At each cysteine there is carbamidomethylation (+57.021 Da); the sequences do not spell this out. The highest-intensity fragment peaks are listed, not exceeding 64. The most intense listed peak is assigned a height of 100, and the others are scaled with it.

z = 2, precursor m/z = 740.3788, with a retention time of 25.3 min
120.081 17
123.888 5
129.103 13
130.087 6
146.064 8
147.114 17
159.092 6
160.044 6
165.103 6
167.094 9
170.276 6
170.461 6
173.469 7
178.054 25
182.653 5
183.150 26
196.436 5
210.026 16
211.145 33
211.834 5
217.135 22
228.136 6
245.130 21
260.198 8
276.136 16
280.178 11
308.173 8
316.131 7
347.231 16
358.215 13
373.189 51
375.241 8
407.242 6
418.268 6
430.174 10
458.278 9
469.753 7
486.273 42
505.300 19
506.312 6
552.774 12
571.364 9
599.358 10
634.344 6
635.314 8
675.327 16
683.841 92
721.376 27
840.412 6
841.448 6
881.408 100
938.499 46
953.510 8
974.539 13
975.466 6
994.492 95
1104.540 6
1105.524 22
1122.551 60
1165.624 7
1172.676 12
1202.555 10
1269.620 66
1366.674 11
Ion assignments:
imm F: 120.081
y1-H2O: 129.103
y1-NH3: 130.087
y1: 147.114
a2: 183.150
b2: 211.145
int(PF-CO): 217.135
int(PF): 245.130
y2: 260.198
int(FQ): 276.136
y3: 347.231
b3: 358.215
int(PFQ): 373.189
y4: 418.268
a4: 458.278
b4: 486.273
y5: 505.300
y10-H2O 2+: 552.774
a5: 571.364
b5: 599.358
y6: 634.344
y11 2+: 635.314
y12-NH3 2+: 675.327
y12 2+: 683.841
y7: 721.376
y8: 881.408
b8: 975.466
y9: 994.492
y10-H2O: 1104.540
y10-NH3: 1105.524
y10: 1122.551
b11-H2O: 1202.555
y11: 1269.620
y12: 1366.674
Rank 1: LPFQICSESASLK (near certain, 99%)
Theoretical neutral mass: 1478.7439 Da
Precursor mass error: -0.6 ppm
Matched intensity: 76%
Cleavages seen: 12 of 12
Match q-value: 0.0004
Protein: Putative adenylylsulfate reductase chain B (aprB, Q1Q355)
Organism: Kuenenia stuttgartiensis
Order not shown by the fragments: none

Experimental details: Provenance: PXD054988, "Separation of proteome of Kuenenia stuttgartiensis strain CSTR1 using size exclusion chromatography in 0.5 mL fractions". The analysed material came from Candidatus Kuenenia stuttgartensis. Sample details: run type: fraction series; strain: CSTR1; material: cell extract; extract: size exclusion fraction F18 (0.5 mL); fraction: F18. For digestion, trypsin was used. The peptide ions were fragmented by HCD; the mass spectrometer was Orbitrap Fusion.